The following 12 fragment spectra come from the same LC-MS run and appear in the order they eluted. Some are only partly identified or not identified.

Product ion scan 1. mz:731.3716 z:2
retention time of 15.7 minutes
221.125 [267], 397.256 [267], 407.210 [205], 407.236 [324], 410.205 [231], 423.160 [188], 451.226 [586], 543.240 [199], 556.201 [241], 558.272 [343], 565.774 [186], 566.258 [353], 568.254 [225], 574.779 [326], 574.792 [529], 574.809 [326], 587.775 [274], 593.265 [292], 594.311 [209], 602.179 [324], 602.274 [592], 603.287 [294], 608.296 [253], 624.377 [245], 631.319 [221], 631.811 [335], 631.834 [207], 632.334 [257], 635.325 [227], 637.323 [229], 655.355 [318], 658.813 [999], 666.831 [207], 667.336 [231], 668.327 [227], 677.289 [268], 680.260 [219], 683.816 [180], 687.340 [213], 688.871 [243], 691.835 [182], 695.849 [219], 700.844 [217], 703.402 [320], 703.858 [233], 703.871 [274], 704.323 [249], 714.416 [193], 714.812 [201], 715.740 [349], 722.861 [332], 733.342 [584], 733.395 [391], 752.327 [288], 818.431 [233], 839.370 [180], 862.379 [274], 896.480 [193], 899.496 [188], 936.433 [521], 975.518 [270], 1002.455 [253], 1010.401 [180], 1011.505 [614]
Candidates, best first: {"AEIHDLQEEHIK": "99%"}
Annotation: 397.256 is y3; 451.226 is b4; 565.774 is y9-H2O^2; 566.258 is b5; 574.792 is y9^2; 593.265 is b10-NH3^2; 631.319 is y10^2; 637.323 is y5-H2O; 687.340 is y11-NH3^2; 695.849 is y11^2; 722.861 is p-NH3^2; 896.480 is y7; 936.433 is b8; 1011.505 is y8

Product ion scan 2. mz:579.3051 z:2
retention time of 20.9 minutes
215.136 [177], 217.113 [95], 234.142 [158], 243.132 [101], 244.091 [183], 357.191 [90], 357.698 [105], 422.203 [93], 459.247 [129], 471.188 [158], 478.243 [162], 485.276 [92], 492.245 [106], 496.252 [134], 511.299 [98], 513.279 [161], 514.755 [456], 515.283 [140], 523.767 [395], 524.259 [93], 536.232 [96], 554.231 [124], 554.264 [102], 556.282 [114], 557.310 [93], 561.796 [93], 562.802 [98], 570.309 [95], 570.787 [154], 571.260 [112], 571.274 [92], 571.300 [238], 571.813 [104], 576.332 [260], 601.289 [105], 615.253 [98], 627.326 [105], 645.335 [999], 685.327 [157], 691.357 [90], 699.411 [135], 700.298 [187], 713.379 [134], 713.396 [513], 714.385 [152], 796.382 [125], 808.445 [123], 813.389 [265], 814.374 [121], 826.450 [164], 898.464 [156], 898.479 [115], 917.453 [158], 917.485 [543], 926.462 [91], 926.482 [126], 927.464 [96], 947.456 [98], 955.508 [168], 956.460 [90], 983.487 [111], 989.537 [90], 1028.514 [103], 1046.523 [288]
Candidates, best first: {"ENLRPMIER": "85%", "anything else": "15%"}
Annotation: 244.091 is b2; 485.276 is a4; 492.245 is b8^2; 496.252 is b4-NH3; 513.279 is b4; 570.309 is p-H2O^2; 570.787 is p-NH3^2; 627.326 is y5-H2O; 645.335 is y5; 983.487 is b8

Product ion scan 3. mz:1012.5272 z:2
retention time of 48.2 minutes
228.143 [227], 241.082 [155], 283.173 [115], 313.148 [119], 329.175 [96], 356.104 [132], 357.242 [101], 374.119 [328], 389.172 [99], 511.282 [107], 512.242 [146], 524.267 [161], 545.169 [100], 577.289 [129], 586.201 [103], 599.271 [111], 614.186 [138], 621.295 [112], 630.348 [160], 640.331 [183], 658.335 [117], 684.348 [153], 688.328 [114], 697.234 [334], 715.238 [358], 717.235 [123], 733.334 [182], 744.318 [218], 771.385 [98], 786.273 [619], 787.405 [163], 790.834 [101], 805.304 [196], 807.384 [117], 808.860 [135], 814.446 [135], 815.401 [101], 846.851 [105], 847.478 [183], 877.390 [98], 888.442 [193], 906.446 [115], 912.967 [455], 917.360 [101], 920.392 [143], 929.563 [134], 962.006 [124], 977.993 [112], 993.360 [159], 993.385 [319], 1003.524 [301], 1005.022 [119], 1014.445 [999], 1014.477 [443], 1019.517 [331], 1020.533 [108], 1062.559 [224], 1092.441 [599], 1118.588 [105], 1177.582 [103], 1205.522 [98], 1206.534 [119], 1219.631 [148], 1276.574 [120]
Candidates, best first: {"TVGATVEFTVGDKPVSNFR": "90%"}
Annotation: 329.175 is b4; 511.282 is b6-H2O; 640.331 is b7-H2O; 658.335 is b7; 787.405 is b8-H2O; 847.478 is y7; 888.442 is b9-H2O; 906.446 is b9; 962.006 is y18^2; 1003.524 is p-H2O^2; 1019.517 is y9; 1062.559 is b11; 1118.588 is y10; 1177.582 is b12; 1219.631 is y11

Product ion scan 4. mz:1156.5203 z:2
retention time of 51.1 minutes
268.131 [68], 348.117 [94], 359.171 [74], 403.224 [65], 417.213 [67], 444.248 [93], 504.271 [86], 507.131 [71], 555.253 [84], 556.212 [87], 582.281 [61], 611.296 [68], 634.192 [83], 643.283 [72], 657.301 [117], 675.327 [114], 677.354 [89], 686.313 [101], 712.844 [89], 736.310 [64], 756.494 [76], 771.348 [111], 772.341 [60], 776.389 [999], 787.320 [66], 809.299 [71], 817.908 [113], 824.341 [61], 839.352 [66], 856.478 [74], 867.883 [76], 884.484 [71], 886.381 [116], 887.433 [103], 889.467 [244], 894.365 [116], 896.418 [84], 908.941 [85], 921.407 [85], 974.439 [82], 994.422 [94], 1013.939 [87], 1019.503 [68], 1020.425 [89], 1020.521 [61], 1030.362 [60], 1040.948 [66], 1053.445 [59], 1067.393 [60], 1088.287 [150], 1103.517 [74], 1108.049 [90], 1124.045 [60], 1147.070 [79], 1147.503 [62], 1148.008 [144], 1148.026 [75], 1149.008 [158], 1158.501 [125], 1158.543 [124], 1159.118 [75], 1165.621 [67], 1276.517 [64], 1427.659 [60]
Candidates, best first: {"LDEIEGNDC(+57.02)TFEITGNTVER": "90%"}
Annotation: 403.224 is y3; 504.271 is y4; 582.281 is b5-H2O; 657.301 is b6; 675.327 is y6; 771.348 is b7; 776.389 is y7; 886.381 is b8; 889.467 is y8; 921.407 is y16^2; 1147.503 is p-H2O^2; 1148.008 is p-NH3^2; 1276.517 is b11-H2O

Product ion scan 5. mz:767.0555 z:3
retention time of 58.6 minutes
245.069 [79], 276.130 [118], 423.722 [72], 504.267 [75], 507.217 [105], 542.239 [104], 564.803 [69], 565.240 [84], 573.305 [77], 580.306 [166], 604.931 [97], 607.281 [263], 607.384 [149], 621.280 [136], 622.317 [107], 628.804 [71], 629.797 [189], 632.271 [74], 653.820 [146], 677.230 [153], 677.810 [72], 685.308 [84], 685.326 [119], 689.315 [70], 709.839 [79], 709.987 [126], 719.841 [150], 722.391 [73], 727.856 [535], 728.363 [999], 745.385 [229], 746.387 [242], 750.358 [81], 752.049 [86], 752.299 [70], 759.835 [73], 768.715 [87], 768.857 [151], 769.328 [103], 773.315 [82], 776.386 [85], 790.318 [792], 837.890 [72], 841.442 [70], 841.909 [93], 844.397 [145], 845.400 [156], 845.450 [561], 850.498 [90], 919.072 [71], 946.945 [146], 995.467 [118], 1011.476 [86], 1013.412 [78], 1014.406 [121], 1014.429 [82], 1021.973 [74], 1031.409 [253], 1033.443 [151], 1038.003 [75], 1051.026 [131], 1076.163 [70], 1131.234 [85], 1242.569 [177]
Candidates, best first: {"VTYRPLDPDNYDKDLSFIK": "90%"}
Annotation: 564.803 is y9^2; 607.384 is y5; 722.391 is y6; 727.856 is y12^2; 837.890 is b14-H2O^2; 841.909 is y14^2; 845.450 is b7; 850.498 is y7; 946.945 is b16^2; 1011.476 is b17-H2O^2

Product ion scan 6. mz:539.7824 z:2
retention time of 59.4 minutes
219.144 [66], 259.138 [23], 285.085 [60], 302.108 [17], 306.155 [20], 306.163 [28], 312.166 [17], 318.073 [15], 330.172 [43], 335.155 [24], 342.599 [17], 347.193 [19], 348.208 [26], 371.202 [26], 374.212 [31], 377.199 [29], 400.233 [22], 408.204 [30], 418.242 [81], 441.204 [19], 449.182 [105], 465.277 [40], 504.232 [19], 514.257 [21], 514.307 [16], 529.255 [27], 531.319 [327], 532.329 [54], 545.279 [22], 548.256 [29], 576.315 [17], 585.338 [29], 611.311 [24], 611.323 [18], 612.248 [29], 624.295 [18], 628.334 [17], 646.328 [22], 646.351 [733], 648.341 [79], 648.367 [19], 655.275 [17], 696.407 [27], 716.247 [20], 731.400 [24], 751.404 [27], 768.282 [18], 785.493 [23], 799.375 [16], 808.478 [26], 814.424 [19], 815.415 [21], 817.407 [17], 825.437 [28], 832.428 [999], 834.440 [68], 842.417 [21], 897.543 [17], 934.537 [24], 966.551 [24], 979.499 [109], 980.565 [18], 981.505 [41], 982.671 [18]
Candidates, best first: {"VFWDLAATR": "99%"}
Annotation: 259.138 is y2-NH3; 330.172 is y3-NH3; 400.233 is y4-H2O; 408.204 is y7-NH3^2; 418.242 is y4; 449.182 is int FWD; 514.307 is y5-NH3; 531.319 is y5; 548.256 is b4; 628.334 is y6-H2O; 646.351 is y6; 814.424 is y7-H2O; 815.415 is y7-NH3; 832.428 is y7; 979.499 is y8

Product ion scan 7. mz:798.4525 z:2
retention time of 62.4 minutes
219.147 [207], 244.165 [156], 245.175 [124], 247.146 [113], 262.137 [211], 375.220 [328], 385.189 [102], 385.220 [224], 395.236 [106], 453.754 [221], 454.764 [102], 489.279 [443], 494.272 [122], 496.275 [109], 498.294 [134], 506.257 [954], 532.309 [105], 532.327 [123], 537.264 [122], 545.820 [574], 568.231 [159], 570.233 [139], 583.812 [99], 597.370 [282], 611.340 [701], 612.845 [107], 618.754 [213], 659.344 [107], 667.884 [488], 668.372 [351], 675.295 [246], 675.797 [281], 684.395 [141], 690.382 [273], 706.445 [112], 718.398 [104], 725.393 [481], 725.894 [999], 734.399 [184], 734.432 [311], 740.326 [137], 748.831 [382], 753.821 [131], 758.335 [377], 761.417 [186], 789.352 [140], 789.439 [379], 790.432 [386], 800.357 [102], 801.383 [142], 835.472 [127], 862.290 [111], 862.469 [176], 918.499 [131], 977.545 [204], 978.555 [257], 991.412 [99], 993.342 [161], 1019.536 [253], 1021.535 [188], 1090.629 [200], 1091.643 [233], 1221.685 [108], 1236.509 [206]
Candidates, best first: {"RLDLVHTAALMLDK": "99%"}
Annotation: 262.137 is y2; 375.220 is y3; 385.220 is b3; 453.754 is b8^2; 489.279 is b9^2; 498.294 is b4; 506.257 is y4; 545.820 is b10^2; 597.370 is b5; 611.340 is b11^2; 667.884 is b12^2; 690.382 is y6; 725.393 is b13^2; 734.432 is b6; 761.417 is y7; 789.439 is p-H2O^2; 835.472 is b7; 862.469 is y8; 977.545 is b9; 1090.629 is b10; 1221.685 is b11

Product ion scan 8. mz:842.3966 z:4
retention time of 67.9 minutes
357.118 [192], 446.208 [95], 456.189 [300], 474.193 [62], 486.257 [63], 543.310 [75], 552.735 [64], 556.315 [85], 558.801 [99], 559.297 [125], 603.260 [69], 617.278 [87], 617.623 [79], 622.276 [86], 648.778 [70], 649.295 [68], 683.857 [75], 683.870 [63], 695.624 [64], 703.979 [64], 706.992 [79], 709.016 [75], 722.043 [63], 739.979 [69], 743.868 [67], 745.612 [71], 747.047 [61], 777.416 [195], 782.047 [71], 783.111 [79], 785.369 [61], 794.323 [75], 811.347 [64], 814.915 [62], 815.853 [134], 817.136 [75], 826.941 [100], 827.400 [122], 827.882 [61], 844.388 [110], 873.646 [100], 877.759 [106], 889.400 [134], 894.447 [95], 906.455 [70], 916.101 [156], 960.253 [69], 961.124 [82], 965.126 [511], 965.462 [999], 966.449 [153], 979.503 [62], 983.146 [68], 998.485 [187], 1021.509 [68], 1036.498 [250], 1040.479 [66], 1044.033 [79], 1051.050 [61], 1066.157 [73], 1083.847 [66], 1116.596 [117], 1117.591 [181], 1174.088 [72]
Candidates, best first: {"EMNVFDGVMVC(+57.02)TGHHTNAHLPLESFPGIEK": "90%"}
Annotation: 357.118 is b3-H2O; 446.208 is a4; 456.189 is b4-H2O; 474.193 is b4; 543.310 is y5; 558.801 is y10^2; 603.260 is b5-H2O; 683.870 is y12^2; 777.416 is y7; 782.047 is y21^3; 826.941 is y15^2; 877.759 is y24^3; 906.455 is y8; 916.101 is y25^3; 965.126 is y26^3; 965.462 is y26^3 13C; 1116.596 is y10

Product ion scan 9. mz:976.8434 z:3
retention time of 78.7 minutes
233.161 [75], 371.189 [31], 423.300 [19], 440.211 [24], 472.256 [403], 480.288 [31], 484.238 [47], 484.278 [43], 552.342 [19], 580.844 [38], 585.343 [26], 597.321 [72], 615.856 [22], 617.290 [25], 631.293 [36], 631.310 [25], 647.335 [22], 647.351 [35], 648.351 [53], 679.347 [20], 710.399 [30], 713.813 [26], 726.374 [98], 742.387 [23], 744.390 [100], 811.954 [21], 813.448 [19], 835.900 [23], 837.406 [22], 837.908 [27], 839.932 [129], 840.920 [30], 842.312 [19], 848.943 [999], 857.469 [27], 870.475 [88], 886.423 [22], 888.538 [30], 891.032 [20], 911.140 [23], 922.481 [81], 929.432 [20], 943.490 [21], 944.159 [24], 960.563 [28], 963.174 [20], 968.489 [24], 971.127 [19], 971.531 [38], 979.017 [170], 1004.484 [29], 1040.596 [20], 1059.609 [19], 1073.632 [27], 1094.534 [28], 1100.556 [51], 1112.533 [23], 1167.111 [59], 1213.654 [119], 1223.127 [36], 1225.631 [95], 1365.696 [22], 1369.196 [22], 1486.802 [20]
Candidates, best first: {"TPTIANPILHFSC(+57.02)MDASLAIKPVFER": "90%"}
Annotation: 480.288 is y8^2; 484.278 is b5; 615.856 is y11^2; 647.351 is y5; 888.538 is y7; 1004.484 is y17^2; 1040.596 is b10-H2O; 1223.127 is y21^2; 1365.696 is y24^2; 1369.196 is b25-NH3^2

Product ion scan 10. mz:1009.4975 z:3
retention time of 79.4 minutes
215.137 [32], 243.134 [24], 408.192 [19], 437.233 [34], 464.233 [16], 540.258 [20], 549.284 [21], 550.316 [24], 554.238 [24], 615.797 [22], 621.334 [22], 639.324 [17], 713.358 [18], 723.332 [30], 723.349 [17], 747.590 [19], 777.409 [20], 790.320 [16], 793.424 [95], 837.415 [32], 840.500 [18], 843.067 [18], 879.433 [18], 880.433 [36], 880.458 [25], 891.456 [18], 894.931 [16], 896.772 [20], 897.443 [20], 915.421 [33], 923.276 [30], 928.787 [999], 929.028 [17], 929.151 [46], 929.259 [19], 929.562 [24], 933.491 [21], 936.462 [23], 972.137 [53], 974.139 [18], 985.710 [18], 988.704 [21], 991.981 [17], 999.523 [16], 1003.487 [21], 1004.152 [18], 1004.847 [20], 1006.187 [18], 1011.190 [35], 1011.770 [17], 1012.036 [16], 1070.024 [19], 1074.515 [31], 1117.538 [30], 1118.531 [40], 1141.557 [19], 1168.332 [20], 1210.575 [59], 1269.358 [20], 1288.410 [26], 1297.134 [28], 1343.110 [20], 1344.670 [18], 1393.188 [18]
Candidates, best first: {"IEPPLGWSFEPTTVELHVDGVSDIC(+57.02)TK": "90%"}
Annotation: 215.137 is a2; 243.134 is b2; 408.192 is y3; 437.233 is b4; 550.316 is b5; 615.797 is y11^2; 723.332 is y6; 793.424 is b7; 879.433 is y8; 880.458 is b8; 928.787 is y25^3; 991.981 is y18-NH3^2; 1003.487 is p-H2O^3; 1117.538 is y20^2; 1210.575 is y21^2

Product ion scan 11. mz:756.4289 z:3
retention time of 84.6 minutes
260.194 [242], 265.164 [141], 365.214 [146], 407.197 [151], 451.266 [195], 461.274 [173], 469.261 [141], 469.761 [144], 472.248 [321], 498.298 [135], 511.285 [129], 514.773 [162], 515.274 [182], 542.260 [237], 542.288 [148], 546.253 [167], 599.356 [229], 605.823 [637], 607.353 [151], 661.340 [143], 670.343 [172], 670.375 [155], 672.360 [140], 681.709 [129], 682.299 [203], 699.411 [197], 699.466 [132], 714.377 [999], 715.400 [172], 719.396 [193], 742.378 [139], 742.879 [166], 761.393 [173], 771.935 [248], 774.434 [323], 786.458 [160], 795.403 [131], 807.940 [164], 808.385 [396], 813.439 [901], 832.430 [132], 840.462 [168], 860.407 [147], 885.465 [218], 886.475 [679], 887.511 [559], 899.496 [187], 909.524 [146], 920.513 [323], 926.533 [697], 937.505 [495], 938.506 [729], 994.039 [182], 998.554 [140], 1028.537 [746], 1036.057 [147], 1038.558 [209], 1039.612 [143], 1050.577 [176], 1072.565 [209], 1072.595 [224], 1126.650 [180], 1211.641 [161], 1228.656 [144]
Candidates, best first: {"IPFQVSLNEISLLVDTTHLK": "99%"}
Annotation: 260.194 is y2; 498.298 is y4; 599.356 is y5; 672.360 is b6; 714.377 is y6; 813.439 is y7; 899.496 is b8; 926.533 is y8; 1028.537 is b9; 1039.612 is y9; 1126.650 is y10; 1211.641 is b11-NH3; 1228.656 is b11

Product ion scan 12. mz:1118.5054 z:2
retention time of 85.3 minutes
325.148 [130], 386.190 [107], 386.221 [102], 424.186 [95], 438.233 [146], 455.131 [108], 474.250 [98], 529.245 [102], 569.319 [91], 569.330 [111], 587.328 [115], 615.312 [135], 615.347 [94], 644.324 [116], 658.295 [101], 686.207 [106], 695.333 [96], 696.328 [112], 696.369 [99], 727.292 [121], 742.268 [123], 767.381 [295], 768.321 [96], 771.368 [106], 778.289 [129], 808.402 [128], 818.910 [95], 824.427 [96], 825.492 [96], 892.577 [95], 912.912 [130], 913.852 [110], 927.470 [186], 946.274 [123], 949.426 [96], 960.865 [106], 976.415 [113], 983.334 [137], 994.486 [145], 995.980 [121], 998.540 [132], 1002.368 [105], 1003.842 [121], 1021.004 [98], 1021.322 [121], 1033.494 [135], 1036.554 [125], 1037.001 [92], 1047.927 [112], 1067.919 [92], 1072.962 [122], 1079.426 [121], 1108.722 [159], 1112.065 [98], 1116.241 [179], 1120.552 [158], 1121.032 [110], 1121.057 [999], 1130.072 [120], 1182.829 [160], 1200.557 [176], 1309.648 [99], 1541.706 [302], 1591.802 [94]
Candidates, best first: {"SC(+57.02)NC(+57.02)YMEALALVGAWYTAR": "60%", "anything else": "40%"}
Annotation: 767.381 is y6; 1036.554 is y9

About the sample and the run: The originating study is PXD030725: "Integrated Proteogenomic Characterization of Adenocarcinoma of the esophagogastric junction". Derived from Homo sapiens. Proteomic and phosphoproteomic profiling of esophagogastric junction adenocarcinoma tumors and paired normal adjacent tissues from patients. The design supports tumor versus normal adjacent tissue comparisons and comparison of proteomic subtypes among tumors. Conditions of this sample: material: esophagogastric junction tissue. Protease used: trypsin. Spectra from autoflex.